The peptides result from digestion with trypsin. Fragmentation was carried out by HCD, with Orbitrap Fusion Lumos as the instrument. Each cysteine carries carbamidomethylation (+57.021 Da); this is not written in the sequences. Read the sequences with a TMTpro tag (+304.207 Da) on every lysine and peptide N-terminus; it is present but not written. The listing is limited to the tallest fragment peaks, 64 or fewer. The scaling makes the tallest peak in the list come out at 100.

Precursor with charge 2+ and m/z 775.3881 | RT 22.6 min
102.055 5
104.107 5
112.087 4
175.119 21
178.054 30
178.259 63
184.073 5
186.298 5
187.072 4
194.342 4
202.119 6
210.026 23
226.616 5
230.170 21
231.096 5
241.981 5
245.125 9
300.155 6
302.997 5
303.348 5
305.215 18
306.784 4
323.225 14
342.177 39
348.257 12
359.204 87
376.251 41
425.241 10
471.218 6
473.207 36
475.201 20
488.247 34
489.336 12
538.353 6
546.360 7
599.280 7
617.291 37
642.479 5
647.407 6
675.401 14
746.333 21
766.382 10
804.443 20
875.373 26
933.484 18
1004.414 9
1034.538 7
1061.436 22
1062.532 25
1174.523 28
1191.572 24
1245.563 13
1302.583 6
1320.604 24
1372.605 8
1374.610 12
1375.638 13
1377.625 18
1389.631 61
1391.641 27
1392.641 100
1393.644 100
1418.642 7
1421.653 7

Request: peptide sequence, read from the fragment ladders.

The 2+ precursor at m/z 775.3881 corresponds to a neutral mass of 1548.762 Da.

y ions: C-terminus first, starting mass water plus a proton (19.018):
y1 175.119: +156.101 = R
y3 359.204: +184.085 = a gap consistent with P + S
y4 488.247: +129.043 = E
y5 617.291: +129.044 = E
y6 746.333: +129.042 = E
y7 875.373: +129.040 = E
y8 1004.414: +129.041 = E
y9 1061.436: +57.022 = G
y10 1174.523: +113.087 = L/I
From the final y ion to the full peptide (MH+): 375.25 = A with the terminal +304.21

For the b series, read from the N-terminus and start from a proton (1.007):
b1 376.251: +375.244 = A with the terminal +304.21
b2 489.336: +113.085 = L/I
b3 546.360: +57.024 = G
b4 675.401: +129.041 = E
b5 804.443: +129.042 = E
b6 933.484: +129.041 = E
b7 1062.532: +129.048 = E
b8 1191.572: +129.040 = E
Gap between the last b ion and the whole peptide (MH+, less water): 340.19 = an open gap

That gives ALGEEEEE{184.085}R; these steps do not settle the rest. L = Leu or Ile.

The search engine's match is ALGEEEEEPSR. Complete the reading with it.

184.085: PS, 184.085 by calculation
Whole peptide: calculated 1548.759 Da, measured 1548.762.

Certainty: 99%
Fragment ions: Imm-E 102.055 | Imm-R-NH3 112.087 | y1 175.119 | GE internal 187.072 | y2-NH3 245.125 | LGE internal 300.155 | intact tag 305.215 | y3-NH3 342.177 | a1 348.257 | y3 359.204 | b1 376.251 | y4-NH3 471.218 | y4 488.247 | b2 489.336 | b3 546.360 | y5-H2O 599.280 | y5 617.291 | a4 647.407 | b4 675.401 | y6 746.333 | prec-H2O 2+ 766.382 | b5 804.443 | y7 875.373 | b6 933.484 | y8 1004.414 | a7 1034.538 | y9 1061.436 | b7 1062.532 | y10 1174.523 | b8 1191.572